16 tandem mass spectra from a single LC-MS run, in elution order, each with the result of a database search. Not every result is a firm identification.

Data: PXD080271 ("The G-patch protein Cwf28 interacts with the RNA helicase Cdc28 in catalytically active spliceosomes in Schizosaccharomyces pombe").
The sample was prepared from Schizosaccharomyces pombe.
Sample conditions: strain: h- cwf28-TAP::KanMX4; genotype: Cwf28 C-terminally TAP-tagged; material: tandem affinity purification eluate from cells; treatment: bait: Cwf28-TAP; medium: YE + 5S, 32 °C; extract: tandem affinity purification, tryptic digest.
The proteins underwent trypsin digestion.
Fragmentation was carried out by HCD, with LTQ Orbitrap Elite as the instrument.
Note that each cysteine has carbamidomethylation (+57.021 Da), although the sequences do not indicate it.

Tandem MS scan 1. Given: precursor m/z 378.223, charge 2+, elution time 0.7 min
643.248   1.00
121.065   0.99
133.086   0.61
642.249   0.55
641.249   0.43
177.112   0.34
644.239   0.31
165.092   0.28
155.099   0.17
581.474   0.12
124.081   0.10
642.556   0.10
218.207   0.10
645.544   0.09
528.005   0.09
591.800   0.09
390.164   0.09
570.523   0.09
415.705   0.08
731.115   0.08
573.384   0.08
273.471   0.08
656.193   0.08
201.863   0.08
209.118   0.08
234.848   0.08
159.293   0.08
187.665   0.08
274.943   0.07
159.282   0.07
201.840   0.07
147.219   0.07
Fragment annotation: none made
ID: no peptide assigned
Measured neutral mass: 754.431 Da

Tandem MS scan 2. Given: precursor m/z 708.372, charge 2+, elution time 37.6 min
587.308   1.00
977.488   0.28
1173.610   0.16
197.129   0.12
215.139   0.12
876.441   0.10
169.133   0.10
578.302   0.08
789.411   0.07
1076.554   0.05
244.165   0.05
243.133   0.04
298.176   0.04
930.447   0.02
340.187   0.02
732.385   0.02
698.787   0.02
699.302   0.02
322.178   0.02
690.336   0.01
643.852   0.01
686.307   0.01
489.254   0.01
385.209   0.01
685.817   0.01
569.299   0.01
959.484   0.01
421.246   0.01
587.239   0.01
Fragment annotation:
m/z 244.165: y2
m/z 732.385: y7
m/z 789.411: y8
m/z 876.441: y9
m/z 977.488: y10
m/z 489.254: y10(2+)
m/z 1076.554: y11
m/z 1173.610: y12
m/z 587.308: y12(2+)
m/z 643.852: y13(2+)
m/z 243.133: b2
m/z 340.187: b3
m/z 298.176: y3-NH3
m/z 959.484: y10-H2O
m/z 578.302: y12-H2O(2+)
m/z 322.178: b3-H2O
m/z 421.246: b4-H2O
m/z 215.139: a2
m/z 169.133: internal-PV-CO
m/z 197.129: internal-PV
m/z 385.209: internal-PVTS
ID: EIPVTSGSQTTAPK - 0.90
Modifications: none
Molecular formula: C60H102N16O23
Calculated mass: 1414.7304 Da
Bonds covered: 8 of 13
Measured neutral mass: 1414.729 Da

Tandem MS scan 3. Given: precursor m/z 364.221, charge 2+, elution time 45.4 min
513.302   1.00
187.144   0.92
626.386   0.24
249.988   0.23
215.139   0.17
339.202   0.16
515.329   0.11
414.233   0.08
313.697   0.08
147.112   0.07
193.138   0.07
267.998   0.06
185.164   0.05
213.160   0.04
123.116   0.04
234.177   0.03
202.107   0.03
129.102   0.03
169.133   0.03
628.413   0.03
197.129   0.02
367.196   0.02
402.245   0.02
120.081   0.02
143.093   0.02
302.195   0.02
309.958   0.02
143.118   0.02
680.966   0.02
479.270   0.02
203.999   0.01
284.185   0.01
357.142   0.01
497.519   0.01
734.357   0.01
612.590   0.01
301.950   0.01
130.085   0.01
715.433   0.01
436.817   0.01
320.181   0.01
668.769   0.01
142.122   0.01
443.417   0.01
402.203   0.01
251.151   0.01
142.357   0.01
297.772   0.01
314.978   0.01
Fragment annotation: none made
ID: no peptide assigned
Measured neutral mass: 726.427 Da

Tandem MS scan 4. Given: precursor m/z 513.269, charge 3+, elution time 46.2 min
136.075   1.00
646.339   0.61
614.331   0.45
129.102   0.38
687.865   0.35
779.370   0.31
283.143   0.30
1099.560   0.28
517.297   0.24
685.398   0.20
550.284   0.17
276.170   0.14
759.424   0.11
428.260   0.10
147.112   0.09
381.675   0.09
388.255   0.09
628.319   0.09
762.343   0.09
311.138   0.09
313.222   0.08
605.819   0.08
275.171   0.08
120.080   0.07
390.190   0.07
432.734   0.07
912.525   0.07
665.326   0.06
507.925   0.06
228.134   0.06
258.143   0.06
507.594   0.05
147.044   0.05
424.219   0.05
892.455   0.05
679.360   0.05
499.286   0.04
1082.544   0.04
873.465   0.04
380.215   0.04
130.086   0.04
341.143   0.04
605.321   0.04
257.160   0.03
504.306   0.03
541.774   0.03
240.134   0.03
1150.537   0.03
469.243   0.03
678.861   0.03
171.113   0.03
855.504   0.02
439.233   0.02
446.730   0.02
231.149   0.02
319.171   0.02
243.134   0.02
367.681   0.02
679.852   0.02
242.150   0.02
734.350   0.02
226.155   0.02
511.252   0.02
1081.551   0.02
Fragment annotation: none made
ID: unassigned
Measured neutral mass: 1536.785 Da

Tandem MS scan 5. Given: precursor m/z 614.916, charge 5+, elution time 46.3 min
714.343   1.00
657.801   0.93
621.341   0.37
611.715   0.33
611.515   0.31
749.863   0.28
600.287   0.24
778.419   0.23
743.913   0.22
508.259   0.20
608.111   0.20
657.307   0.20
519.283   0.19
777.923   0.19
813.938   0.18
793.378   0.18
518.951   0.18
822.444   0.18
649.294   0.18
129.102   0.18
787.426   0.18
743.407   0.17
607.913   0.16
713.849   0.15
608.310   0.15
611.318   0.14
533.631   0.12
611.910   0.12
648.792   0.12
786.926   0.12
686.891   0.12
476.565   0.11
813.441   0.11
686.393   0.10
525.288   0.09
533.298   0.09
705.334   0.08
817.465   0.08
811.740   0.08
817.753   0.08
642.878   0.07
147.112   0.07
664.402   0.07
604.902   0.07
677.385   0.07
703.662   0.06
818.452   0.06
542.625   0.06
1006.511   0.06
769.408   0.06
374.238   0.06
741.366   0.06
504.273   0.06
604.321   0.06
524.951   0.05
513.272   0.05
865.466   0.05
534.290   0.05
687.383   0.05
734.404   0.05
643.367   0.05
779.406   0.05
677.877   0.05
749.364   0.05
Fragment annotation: none made
ID: no peptide assigned
Measured neutral mass: 3069.544 Da

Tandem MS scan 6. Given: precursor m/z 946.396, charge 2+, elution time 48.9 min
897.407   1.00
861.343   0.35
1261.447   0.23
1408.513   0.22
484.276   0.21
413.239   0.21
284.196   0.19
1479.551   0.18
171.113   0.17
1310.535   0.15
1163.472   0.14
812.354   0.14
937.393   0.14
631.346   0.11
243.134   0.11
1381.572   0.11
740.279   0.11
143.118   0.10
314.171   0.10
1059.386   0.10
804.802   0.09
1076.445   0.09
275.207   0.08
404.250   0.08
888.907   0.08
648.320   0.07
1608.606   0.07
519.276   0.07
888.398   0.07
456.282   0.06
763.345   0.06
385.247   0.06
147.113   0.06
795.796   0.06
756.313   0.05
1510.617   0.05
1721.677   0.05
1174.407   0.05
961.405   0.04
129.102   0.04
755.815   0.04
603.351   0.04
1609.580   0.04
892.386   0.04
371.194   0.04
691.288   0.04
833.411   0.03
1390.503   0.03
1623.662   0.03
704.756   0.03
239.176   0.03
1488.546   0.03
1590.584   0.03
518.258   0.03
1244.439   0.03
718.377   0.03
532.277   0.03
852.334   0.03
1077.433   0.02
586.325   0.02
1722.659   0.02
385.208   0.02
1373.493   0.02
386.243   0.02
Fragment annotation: none made
ID: unassigned
Measured neutral mass: 1890.777 Da

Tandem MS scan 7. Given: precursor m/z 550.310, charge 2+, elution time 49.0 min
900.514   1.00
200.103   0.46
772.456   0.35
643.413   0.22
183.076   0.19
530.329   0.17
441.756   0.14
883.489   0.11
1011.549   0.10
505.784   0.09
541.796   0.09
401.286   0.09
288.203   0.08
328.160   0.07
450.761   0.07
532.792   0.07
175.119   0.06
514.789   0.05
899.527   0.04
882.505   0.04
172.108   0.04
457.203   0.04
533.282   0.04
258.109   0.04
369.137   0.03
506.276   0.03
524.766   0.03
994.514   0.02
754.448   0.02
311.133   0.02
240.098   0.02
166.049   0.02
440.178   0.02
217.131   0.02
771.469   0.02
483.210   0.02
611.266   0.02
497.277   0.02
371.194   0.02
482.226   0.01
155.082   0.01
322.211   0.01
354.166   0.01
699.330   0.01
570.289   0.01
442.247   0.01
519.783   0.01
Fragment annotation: none made
ID: no peptide assigned
Measured neutral mass: 1098.605 Da

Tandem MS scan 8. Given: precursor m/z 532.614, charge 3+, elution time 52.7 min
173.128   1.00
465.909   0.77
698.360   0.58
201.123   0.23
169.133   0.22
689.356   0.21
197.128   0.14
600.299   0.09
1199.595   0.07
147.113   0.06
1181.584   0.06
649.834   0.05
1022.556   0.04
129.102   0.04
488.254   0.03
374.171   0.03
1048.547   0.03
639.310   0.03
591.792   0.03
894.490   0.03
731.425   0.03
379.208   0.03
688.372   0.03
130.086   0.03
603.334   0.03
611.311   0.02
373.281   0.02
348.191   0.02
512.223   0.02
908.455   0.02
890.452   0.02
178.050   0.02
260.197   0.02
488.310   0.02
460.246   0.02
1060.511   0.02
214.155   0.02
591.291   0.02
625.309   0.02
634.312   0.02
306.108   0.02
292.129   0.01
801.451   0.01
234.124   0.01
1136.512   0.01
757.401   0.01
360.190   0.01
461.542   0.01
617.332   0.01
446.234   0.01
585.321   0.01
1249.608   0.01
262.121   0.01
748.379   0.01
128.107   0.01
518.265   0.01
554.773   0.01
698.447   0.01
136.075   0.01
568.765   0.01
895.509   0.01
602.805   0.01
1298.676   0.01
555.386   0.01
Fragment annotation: none made
ID: no reliable match
Measured neutral mass: 1594.820 Da

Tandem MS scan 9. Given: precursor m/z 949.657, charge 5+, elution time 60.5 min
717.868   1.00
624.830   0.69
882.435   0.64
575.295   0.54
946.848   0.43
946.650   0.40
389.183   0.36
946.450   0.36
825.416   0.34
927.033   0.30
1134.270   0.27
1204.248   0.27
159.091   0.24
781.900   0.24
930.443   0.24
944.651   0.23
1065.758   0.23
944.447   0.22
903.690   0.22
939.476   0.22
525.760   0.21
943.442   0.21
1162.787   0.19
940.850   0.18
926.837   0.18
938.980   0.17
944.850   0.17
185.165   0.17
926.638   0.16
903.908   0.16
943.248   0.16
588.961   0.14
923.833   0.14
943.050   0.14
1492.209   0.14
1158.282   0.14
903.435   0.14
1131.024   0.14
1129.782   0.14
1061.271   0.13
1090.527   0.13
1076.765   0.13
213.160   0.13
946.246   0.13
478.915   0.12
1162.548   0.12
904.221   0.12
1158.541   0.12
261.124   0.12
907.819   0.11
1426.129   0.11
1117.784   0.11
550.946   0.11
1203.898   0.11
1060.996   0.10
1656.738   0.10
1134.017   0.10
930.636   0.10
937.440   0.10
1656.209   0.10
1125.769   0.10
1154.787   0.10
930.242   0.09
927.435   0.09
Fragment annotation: none made
ID: no confident match
Measured neutral mass: 4743.249 Da

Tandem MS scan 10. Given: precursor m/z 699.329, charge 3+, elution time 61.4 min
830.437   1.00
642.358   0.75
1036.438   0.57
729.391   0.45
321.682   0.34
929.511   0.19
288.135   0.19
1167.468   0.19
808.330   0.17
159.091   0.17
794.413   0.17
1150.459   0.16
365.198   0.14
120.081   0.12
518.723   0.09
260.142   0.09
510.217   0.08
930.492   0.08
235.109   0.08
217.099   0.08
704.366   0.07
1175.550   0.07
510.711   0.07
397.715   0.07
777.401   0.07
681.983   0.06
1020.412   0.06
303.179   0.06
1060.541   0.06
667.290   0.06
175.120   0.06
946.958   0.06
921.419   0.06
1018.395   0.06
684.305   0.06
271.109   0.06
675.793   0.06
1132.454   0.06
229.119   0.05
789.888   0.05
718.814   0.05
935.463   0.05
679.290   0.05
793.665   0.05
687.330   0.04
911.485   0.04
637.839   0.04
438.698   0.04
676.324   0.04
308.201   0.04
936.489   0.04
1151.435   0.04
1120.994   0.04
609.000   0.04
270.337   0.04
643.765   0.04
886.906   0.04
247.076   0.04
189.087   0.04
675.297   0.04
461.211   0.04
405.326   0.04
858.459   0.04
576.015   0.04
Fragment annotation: none made
ID: no peptide assigned
Measured neutral mass: 2094.965 Da

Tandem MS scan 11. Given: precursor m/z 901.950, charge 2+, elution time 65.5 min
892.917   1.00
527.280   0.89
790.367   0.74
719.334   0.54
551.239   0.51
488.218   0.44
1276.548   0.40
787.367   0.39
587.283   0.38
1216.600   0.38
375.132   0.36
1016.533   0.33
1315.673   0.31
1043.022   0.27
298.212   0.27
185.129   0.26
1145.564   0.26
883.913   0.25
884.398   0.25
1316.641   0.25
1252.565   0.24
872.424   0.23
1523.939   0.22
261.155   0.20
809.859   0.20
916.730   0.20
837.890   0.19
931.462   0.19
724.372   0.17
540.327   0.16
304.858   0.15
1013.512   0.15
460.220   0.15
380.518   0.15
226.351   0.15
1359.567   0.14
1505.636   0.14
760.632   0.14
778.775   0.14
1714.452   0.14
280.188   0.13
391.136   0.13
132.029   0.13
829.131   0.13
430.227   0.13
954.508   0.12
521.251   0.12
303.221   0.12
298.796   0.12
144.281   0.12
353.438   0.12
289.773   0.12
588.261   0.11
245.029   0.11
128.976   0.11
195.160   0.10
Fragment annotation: none made
ID: no peptide assigned
Measured neutral mass: 1801.885 Da

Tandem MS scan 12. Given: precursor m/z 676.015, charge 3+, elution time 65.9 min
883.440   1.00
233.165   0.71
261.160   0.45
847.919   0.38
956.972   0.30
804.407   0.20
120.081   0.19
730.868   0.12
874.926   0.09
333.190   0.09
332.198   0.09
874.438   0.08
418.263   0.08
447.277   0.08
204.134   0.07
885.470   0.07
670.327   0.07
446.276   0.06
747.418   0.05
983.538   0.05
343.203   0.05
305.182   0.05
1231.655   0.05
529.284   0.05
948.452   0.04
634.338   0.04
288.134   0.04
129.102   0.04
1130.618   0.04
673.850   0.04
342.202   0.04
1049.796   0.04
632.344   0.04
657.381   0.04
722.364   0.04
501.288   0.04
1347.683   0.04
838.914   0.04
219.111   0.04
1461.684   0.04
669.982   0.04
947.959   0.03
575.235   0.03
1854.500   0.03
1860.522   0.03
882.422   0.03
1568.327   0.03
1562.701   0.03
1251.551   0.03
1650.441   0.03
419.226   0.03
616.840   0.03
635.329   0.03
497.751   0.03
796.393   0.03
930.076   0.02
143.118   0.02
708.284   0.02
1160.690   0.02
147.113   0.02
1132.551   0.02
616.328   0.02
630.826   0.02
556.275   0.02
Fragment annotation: none made
ID: no peptide assigned
Measured neutral mass: 2025.023 Da

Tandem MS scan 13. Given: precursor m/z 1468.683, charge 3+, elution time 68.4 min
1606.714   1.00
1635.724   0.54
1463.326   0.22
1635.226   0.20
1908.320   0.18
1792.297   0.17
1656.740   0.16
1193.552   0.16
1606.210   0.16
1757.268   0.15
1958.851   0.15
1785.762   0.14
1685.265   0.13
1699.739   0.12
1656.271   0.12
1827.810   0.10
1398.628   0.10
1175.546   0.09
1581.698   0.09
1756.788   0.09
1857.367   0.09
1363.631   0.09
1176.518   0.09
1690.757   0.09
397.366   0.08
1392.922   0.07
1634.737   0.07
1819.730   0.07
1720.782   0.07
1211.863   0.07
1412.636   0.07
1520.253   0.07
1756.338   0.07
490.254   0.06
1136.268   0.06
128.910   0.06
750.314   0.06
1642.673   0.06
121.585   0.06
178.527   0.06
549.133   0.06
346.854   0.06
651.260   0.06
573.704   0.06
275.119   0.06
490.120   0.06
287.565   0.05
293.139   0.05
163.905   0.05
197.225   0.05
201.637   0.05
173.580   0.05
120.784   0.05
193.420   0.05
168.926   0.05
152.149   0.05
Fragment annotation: none made
ID: unidentified
Measured neutral mass: 4403.027 Da

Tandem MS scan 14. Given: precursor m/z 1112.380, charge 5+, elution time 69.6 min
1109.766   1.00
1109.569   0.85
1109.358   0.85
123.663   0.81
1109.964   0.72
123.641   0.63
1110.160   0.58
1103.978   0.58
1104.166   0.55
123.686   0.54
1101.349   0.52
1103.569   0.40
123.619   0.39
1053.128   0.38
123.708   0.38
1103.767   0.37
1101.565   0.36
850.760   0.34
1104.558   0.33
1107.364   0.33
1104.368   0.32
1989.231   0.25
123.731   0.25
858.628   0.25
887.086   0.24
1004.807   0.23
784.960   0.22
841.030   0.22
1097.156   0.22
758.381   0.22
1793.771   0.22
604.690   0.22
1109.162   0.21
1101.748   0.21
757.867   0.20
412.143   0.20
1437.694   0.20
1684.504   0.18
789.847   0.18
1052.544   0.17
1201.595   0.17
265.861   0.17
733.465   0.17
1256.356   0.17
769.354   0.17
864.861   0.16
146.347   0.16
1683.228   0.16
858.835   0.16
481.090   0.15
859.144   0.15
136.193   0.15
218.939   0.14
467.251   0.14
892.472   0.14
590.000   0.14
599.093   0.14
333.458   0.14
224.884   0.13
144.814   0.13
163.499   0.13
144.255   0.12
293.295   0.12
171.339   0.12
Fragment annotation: none made
ID: not identified
Measured neutral mass: 5556.864 Da

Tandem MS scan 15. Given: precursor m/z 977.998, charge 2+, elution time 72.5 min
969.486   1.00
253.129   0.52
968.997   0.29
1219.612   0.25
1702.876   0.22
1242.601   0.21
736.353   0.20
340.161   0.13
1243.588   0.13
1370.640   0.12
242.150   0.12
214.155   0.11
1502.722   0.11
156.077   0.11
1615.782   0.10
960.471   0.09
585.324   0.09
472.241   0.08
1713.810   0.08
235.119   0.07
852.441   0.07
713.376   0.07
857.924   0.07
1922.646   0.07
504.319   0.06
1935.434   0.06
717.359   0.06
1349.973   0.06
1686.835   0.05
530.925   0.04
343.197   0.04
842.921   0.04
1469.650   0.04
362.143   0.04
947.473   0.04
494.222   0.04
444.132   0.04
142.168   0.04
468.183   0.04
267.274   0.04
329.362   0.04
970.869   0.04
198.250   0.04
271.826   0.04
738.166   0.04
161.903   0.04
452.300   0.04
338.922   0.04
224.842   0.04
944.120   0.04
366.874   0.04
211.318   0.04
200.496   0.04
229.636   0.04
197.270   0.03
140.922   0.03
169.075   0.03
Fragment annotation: none made
ID: no reliable match
Measured neutral mass: 1953.981 Da

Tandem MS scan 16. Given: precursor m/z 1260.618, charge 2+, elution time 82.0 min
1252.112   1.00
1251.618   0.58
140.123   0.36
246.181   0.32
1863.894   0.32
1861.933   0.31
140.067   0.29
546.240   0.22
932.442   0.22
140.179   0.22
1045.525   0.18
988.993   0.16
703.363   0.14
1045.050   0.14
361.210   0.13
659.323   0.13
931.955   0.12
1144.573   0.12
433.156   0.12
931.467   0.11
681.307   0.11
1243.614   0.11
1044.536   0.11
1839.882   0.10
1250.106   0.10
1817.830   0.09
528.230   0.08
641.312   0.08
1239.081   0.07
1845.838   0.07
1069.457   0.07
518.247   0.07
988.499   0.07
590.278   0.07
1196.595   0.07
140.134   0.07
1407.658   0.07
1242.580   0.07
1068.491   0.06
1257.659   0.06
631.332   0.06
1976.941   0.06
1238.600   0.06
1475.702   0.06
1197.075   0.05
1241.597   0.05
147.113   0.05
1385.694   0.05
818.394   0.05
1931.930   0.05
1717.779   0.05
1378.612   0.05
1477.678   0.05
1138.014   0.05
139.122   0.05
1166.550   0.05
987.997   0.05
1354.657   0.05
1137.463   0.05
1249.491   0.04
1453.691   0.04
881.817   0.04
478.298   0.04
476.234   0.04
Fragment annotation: none made
ID: no reliable match
Measured neutral mass: 2519.221 Da